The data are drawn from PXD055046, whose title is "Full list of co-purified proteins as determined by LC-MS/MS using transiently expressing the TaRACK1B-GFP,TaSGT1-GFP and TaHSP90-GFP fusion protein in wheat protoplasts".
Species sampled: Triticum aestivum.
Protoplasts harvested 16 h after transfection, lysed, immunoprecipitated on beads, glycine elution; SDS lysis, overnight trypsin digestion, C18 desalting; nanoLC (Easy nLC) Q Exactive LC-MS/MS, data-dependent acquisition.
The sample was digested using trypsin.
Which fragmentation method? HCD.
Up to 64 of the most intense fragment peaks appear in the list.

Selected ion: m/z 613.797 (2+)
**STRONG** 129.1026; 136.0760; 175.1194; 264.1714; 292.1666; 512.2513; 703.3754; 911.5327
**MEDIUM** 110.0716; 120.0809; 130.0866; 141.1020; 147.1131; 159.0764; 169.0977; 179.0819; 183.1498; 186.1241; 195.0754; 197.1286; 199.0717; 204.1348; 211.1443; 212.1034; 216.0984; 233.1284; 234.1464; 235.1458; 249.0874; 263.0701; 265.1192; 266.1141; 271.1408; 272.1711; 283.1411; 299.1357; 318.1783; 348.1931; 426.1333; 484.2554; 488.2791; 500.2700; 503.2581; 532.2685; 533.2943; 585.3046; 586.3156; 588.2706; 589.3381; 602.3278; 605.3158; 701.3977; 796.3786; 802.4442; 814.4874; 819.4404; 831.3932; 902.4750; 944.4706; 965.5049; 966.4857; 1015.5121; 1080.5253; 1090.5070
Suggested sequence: YPM[+15.9949]TGMVLNGK
Match confidence: high, 90%
Also possible: none
Modified residues: oxidation on M3
Molecular formula: C53H87N13O16S2
Monoisotopic mass: 1225.5835 Da
Intensity explained: 20%
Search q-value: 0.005
Residues whose order the peaks leave open: T4-L8
Annotation: {"147.1131": "y(1) +K", "204.1348": "y(2) +G", "318.1783": "y(3) +N", "819.4404": "y(8)", "966.4857": "y(9) +M[+15.9949]", "532.2685": "y(10)^2 +P", "129.1026": "y(1)-H2O", "130.0866": "y(1)-NH3", "186.1241": "y(2)-H2O", "902.4750": "y(9)-CH4SO", "500.2700": "y(10)-CH4SO^2", "233.1284": "a(2)", "136.0760": "immonium Y"}
Further peaks fit a co-eluting peptide: M[+15.9949]DYVNTALER/2 at m/z 614.29, with y(1) 175.1194, b(2) 263.0701, b(3) 426.1333, y(6) 703.3754, y(7) 802.4442, y(8) 965.5049